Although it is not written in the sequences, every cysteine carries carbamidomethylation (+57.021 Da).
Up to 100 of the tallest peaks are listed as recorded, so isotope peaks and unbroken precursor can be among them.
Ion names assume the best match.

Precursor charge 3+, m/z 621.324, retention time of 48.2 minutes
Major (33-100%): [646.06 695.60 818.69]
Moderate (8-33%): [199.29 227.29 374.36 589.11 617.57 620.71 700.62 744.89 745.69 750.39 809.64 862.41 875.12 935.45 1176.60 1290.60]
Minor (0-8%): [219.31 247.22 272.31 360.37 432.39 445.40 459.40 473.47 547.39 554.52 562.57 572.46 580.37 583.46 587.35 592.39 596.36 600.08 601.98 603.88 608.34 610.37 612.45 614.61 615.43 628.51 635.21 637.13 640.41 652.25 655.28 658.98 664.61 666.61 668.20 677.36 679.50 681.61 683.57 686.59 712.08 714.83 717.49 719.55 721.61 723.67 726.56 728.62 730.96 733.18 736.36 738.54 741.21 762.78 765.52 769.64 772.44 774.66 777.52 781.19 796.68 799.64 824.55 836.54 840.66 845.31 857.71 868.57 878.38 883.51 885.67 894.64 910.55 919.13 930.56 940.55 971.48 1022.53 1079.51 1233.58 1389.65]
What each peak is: 199.29 -> a2+ | 227.29 -> b2+ | 374.36 -> b3+ | 473.47 -> b4+ | 572.46 -> b5+ | 589.11 -> y11++ | 592.39 -> y4+ | 617.57 -> y12++ | 646.06 -> y13++ | 695.60 -> y14++ | 744.89 -> y15++ | 750.39 -> y6+ | 765.52 -> b8-H2O+ | 809.64 -> y16-H2O++ | 818.69 -> y16++ | 840.66 -> b9+ | 875.12 -> y17++ | 878.38 -> y7+ | 935.45 -> y8+ | 1022.53 -> y9+ | 1079.51 -> y10+ | 1176.60 -> y11+ | 1233.58 -> y12+ | 1290.60 -> y13+ | 1389.65 -> y14+
Likeliest peptide: IIFVVGGPGSGKGTQCER, probability 99%
PTMs: only the fixed ones
Calculated mass: 1860.9516 Da
Intensity explained: 55%
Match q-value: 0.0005
Protein match: Adenylate kinase isoenzyme 1 (AK1, A0A6J0TPN0)
Position in protein: 11-28
Organism: Pogona vitticeps
Precursor neutral mass: 1860.950 Da

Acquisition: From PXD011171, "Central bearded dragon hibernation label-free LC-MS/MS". Organism: Pogona vitticeps. Digestion was done with trypsin. The instrument in this experiment was Orbitrap Fusion Lumos. Expect fragment mass errors of up to 0.5 m/z.